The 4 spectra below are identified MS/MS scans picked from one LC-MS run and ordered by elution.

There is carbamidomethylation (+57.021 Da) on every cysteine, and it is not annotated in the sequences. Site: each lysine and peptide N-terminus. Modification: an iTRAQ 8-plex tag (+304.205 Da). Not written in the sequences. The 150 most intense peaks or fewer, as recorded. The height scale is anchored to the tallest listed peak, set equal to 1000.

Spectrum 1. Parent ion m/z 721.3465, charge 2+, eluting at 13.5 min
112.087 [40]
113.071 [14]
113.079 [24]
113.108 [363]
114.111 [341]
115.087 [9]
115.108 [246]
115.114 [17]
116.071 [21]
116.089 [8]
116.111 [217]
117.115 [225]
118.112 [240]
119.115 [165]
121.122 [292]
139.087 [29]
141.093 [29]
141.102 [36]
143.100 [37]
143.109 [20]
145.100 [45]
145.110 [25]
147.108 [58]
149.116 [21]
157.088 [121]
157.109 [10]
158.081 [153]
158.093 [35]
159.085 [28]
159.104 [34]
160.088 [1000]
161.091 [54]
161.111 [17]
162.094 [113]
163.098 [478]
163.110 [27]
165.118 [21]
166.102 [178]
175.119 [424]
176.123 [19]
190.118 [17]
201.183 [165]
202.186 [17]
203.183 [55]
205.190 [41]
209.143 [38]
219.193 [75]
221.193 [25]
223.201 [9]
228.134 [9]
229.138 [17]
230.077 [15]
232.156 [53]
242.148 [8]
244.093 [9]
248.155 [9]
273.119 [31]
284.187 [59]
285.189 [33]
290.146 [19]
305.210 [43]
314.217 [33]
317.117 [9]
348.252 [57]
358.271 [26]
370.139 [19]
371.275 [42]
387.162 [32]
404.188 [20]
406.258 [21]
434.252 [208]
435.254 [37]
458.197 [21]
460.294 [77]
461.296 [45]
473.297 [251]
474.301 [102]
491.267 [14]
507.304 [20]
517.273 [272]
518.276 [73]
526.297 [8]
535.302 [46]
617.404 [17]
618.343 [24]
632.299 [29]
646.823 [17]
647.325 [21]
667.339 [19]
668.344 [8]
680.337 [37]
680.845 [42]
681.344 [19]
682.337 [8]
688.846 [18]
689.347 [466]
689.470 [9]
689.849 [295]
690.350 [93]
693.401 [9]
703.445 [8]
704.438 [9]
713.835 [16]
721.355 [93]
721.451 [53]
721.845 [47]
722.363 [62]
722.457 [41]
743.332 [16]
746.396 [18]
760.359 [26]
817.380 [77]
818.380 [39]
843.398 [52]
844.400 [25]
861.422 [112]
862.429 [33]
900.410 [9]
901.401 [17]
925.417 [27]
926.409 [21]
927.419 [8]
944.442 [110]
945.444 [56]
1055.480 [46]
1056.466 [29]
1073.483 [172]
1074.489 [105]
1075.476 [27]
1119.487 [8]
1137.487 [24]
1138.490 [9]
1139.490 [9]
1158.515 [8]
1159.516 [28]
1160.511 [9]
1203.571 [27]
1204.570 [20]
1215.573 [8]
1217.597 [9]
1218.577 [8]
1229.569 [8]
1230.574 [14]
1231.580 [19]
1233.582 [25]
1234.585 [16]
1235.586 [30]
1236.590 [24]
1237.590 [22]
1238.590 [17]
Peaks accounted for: 175.12 y1, 290.15 y2, 404.19 y3, 517.27 y4, 632.30 y5, 760.36 y6, 434.25 b1, 535.30 b2, 682.34 b3, 925.42 b5, 157.11 y1-H2O, 273.12 y2-NH3, 387.16 y3-NH3, 743.33 y6-NH3, 843.40 y7-CH4SO, 944.44 y8-CH4SO, 618.34 b3-CH4SO, 746.40 b4-CH4SO, 861.42 b5-CH4SO, 1203.57 b8-CH4SO, 406.26 a1, 507.30 a2, 689.35 precursor-CH4SO 2+, 112.09 imm(R-NH3), 305.21 cleaved tag, 113.11 tag reporter, 114.11 tag reporter, 115.11 tag reporter, 115.11 tag reporter, 116.11 tag reporter, 117.12 tag reporter, 118.11 tag reporter, 119.12 tag reporter, 121.12 tag reporter, 176.12 y1 13C, 435.25 b1 13C, 518.28 y4 13C, 689.85 precursor-CH4SO 2+ 13C, 690.35 precursor-CH4SO 2+ 13C2, 844.40 y7-CH4SO 13C, 862.43 b5-CH4SO 13C, 945.44 y8-CH4SO 13C, 1204.57 b8-CH4SO 13C
Proposed sequence: Q[+0.9840]TM[+15.9949]QN[+0.9840]LNDR
Confidence in the match: 95%
Backbone bonds with an ion: 8 of 8
Observed mass: 1440.678 Da

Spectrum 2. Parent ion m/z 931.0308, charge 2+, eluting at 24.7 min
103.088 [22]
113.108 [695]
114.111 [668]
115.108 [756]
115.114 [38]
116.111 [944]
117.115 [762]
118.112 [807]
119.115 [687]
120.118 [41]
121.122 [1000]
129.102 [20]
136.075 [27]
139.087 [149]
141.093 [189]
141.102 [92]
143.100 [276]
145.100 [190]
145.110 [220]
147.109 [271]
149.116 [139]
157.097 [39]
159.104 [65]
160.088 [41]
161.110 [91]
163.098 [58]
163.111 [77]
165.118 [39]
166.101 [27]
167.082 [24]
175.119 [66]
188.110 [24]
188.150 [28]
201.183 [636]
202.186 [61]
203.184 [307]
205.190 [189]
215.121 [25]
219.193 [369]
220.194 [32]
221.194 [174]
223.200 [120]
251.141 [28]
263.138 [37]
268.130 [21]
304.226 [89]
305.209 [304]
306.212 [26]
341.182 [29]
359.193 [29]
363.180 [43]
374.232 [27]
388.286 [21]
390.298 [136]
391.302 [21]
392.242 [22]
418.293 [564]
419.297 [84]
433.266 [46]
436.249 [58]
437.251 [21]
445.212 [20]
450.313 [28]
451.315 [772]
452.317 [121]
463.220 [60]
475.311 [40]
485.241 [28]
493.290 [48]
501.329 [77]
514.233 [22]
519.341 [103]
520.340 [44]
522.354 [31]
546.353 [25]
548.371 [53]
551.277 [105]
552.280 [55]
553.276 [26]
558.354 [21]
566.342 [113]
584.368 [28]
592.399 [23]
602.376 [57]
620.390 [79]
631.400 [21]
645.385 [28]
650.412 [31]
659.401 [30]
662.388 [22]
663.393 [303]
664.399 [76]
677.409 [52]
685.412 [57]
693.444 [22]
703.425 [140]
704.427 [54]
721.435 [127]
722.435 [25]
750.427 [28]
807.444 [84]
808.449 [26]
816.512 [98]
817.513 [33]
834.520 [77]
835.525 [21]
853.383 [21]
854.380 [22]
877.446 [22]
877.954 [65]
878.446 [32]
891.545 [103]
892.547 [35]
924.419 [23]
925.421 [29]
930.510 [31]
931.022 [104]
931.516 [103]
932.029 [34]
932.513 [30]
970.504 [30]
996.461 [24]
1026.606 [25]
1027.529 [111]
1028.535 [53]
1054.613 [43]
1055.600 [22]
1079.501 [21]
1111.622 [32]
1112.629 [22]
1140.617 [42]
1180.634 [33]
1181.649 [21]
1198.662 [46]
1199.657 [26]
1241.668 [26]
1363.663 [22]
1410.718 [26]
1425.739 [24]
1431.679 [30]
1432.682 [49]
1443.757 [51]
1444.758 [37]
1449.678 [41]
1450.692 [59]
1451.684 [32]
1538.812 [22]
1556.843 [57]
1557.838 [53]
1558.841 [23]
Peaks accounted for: 451.32 y1, 566.34 y2, 663.39 y3, 750.43 y4, 807.44 y5, 970.50 y6, 1027.53 y7, 1140.62 y8, 1241.67 y9, 1443.76 y11, 418.29 b1, 519.34 b2, 620.39 b3, 721.44 b4, 834.52 b5, 891.55 b6, 1054.61 b7, 1111.62 b8, 1198.66 b9, 1410.72 b11, 645.39 y3-H2O, 1425.74 y11-H2O, 501.33 b2-H2O, 602.38 b3-H2O, 703.43 b4-H2O, 816.51 b5-H2O, 1180.63 b9-H2O, 390.30 a1, 592.40 a3, 693.44 a4, 1026.61 a7, 931.02 precursor 2+, 136.08 imm(Y), 305.21 cleaved tag, 113.11 tag reporter, 114.11 tag reporter, 115.11 tag reporter, 115.11 tag reporter, 116.11 tag reporter, 117.12 tag reporter, 118.11 tag reporter, 119.12 tag reporter, 120.12 tag reporter, 121.12 tag reporter, 306.21 cleaved tag 13C, 391.30 a1 13C, 419.30 b1 13C, 452.32 y1 13C, 520.34 b2 13C, 664.40 y3 13C, 704.43 b4-H2O 13C, 722.44 b4 13C, 808.45 y5 13C, 817.51 b5-H2O 13C, 835.53 b5 13C, 892.55 b6 13C, 931.52 precursor 2+ 13C, 1028.54 y7 13C, 1112.63 b8 13C, 1199.66 b9 13C, 1444.76 y11 13C
Proposed sequence: ITTTIGYGSPN[+0.9840]K
Confidence in the match: 99%
Backbone bonds with an ion: 11 of 11
Observed mass: 1860.047 Da

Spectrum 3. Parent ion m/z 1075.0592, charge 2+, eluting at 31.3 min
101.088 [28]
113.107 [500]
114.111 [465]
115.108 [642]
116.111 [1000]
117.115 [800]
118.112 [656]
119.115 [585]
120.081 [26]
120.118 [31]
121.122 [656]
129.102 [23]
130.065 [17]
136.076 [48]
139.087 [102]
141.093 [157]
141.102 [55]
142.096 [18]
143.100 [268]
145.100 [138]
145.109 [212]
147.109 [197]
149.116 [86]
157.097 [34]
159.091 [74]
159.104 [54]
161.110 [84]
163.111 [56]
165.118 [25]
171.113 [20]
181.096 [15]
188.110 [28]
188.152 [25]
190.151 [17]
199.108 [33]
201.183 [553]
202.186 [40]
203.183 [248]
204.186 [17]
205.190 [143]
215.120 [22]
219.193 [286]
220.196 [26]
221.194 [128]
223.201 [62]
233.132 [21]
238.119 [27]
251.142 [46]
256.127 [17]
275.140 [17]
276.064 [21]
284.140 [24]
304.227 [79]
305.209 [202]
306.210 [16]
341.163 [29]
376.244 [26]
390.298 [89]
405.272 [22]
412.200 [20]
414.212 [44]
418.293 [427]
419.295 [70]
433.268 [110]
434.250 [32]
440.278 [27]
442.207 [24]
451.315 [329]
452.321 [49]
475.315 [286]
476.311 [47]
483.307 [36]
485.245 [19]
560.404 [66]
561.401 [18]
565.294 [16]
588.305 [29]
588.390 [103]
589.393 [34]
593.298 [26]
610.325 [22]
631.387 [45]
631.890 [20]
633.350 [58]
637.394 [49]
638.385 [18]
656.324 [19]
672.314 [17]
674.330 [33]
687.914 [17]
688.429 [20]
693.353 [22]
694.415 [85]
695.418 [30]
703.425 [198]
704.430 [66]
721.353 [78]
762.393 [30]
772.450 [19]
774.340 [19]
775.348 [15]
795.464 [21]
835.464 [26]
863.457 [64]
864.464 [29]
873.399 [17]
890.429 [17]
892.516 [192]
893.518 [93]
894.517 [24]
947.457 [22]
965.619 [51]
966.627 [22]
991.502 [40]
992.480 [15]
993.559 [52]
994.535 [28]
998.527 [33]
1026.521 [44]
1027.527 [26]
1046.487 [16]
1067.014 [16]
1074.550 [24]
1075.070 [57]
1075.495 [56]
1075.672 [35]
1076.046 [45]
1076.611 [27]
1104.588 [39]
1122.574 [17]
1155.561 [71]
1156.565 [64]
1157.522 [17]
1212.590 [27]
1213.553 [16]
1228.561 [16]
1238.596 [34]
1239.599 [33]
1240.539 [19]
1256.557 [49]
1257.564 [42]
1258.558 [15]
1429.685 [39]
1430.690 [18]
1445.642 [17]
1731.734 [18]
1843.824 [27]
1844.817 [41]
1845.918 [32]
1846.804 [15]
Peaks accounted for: 451.32 y1, 637.39 y2, 694.42 y3, 795.46 y4, 892.52 y5, 993.56 y6, 418.29 b1, 475.32 b2, 703.43 b4, 863.46 b5, 1026.52 b6, 1155.56 b7, 1104.59 y7-H2O, 1238.60 b8-H2O, 390.30 a1, 560.40 a3, 835.46 a5, 998.53 a6, 238.12 int(PTG-H2O), 256.13 int(PTG), 442.21 int(PTGW), 136.08 imm(Y), 159.09 imm(W), 305.21 cleaved tag, 113.11 tag reporter, 114.11 tag reporter, 115.11 tag reporter, 116.11 tag reporter, 117.12 tag reporter, 118.11 tag reporter, 119.12 tag reporter, 120.12 tag reporter, 121.12 tag reporter, 306.21 cleaved tag 13C, 419.30 b1 13C, 452.32 y1 13C, 695.42 y3 13C, 704.43 b4 13C, 864.46 b5 13C, 893.52 y5 13C, 894.52 y5 13C2, 1027.53 b6 13C, 1156.57 b7 13C, 1239.60 b8-H2O 13C
Proposed sequence: LGIDCYETPTGWK selected as M+1
Confidence in the match: 99%
Backbone bonds with an ion: 11 of 12
Observed mass: 2148.104 Da (M+1 peak)

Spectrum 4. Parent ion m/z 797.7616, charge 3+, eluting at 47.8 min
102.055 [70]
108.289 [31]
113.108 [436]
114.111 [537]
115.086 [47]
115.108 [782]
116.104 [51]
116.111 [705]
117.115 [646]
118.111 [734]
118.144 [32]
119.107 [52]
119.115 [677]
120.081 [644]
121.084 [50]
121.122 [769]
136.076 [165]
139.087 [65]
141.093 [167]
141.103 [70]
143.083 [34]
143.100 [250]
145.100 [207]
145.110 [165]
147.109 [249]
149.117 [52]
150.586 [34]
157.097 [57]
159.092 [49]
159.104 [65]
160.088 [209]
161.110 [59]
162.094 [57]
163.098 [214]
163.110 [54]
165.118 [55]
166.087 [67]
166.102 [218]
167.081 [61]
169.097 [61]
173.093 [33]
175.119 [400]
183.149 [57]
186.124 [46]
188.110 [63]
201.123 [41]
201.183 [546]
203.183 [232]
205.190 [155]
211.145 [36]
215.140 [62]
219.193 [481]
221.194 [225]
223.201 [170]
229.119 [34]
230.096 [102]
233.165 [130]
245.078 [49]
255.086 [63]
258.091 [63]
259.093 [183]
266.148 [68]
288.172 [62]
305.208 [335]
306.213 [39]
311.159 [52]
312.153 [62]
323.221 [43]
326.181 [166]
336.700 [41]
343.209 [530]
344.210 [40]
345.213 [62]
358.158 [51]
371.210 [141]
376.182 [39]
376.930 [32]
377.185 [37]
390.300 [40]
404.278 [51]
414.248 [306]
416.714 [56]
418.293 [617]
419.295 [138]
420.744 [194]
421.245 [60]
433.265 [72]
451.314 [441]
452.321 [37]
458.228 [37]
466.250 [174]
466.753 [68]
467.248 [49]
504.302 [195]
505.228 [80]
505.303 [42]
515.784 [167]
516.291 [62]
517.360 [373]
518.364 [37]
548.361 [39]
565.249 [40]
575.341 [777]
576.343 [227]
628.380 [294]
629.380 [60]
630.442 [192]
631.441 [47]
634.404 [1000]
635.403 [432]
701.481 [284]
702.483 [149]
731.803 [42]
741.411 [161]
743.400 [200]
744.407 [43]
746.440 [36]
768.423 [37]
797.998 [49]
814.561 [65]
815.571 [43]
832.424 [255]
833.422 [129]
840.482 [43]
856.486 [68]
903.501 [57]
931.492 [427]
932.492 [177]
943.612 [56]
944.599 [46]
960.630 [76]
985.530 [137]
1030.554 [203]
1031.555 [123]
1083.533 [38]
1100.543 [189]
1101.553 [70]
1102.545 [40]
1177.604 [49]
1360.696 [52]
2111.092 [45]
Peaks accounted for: 175.12 y1, 343.21 y3, 414.25 y4, 628.38 y6, 743.40 y7, 856.49 y8, 985.53 y9, 1100.54 y10, 1360.70 y12, 433.27 b1, 504.30 b2, 575.34 b3, 832.42 b5, 931.49 b6, 1030.55 b7, 1177.60 b8, 326.18 y3-NH3, 1083.53 y10-NH3, 903.50 a6, 358.16 int(IDE), 376.18 int(FID), 505.23 int(FIDE), 102.06 imm(E), 305.21 cleaved tag, 113.11 tag reporter, 114.11 tag reporter, 115.11 tag reporter, 116.10 tag reporter, 116.11 tag reporter, 117.12 tag reporter, 118.11 tag reporter, 119.11 tag reporter, 119.12 tag reporter, 121.12 tag reporter, 306.21 cleaved tag 13C, 344.21 y3 13C, 505.30 b2 13C, 576.34 b3 13C, 629.38 y6 13C, 744.41 y7 13C, 833.42 b5 13C, 932.49 b6 13C, 1031.56 b7 13C, 1101.55 y10 13C
Proposed sequence: QAAPCVVFIDEIDTLAPAR selected as M+1
Confidence in the match: 99%
Backbone bonds with an ion: 15 of 18
Observed mass: 2390.263 Da (M+1 peak)

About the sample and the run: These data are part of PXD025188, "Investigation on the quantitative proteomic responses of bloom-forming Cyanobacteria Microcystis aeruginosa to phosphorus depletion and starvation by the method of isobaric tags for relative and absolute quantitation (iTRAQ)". Organism of origin: Microcystis aeruginosa. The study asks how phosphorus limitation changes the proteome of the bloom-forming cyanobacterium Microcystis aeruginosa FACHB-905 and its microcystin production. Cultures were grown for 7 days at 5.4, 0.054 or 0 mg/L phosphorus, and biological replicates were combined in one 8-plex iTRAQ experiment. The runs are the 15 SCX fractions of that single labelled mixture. Sample details: strain: FACHB-905; material: cells; medium: BG-11 with varied phosphorus; time: 7 days; mixed conditions: phosphorus 5.4 mg/L (2 replicates), 0.054 mg/L (3 replicates), 0 mg/L (3 replicates); fraction: SCX fraction 5. The peptides result from digestion with trypsin. Instrument used: Q Exactive HF. Fragmentation used: HCD.